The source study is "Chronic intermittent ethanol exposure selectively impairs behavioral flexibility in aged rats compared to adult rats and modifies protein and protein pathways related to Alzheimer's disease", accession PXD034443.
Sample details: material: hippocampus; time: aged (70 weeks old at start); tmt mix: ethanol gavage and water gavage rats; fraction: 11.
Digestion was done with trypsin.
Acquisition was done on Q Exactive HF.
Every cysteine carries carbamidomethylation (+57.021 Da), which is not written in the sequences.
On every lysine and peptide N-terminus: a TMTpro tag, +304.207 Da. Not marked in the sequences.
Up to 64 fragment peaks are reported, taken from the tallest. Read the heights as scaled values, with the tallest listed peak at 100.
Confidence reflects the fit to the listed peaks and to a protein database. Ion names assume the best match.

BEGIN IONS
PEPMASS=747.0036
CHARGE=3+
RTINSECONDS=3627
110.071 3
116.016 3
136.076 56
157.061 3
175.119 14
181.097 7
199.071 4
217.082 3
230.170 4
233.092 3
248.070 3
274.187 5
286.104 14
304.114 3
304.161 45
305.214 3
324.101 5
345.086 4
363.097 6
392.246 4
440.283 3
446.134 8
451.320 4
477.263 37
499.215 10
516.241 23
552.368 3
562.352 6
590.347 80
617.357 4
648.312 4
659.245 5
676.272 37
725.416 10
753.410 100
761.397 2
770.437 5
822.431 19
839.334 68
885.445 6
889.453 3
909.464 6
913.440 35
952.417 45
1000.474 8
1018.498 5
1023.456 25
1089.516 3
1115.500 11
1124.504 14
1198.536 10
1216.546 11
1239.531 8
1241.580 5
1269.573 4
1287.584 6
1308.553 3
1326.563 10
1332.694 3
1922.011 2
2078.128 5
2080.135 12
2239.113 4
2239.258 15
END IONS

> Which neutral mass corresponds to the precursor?
Neutral mass: 2237.989 Da; formula: (m/z − 1.00728) × 3.

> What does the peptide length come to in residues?
16 residues.

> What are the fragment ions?
753.410 b4+, 590.347 b3+, 839.334 y6+, 136.076 imm(Y), 304.161 y2+, 952.417 y7+, 676.272 y5+, 477.263 b2+, 913.440 b5+, 1023.456 y8+, 516.241 y4+, 1124.504 y9+, 286.104 internal SDT-H2O, 175.119 y1+, 1216.546 b8+, 1115.500 b7+, 499.215 y4-NH3+, 725.416 a4+, 1326.563 y11+, 1198.536 b8-H2O+, 1000.474 b6+, 1239.531 y10+, 1287.584 b9+, 885.445 a5+, 363.097 internal CSD, 562.352 a3+, 659.245 y5-NH3+, 324.101 internal YC, 345.086 internal CSD-H2O, 1269.573 b9-H2O+, 199.071 internal DT-H2O, 304.114 internal SDT, 217.082 internal DT, 1308.553 y11-H2O+, 305.214 whole tag, 248.070 internal CS

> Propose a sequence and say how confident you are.
GDIYCSDTALYCPDER (prob. 99%)

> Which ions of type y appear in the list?
y1, y2, y4, y5, y6, y7, y8, y9, y10 and y11.

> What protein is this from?
Brain-enriched guanylate kinase-associated protein (Begain, O88881), residues 243 to 258.

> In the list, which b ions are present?
b2, b3, b4, b5, b6, b7, b8 and b9.

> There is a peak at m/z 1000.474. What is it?
You are looking at b6+ at m/z 1000.474, which corresponds to the first 6 residues (GDIYCS), charge 1+.